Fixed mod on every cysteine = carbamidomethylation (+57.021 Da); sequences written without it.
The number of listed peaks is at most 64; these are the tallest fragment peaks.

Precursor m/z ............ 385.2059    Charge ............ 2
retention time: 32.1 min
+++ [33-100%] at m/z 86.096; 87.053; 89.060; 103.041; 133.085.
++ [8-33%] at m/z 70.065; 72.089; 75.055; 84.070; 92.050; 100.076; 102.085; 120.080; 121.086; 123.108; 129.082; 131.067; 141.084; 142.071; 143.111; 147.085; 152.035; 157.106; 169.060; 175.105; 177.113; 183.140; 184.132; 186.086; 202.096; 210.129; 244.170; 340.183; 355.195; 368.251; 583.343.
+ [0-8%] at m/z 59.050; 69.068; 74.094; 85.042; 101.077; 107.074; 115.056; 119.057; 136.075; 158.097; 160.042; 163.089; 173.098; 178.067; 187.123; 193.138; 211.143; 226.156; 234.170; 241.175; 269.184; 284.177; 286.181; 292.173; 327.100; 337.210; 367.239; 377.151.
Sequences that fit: no peptide assigned

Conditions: Sample: Mus musculus. Conditions of this sample: extract: anti-Kv1.2 immunoprecipitate (CHAPS-solubilised). Proteins were subjected to digestion with trypsin. Run on Q Exactive.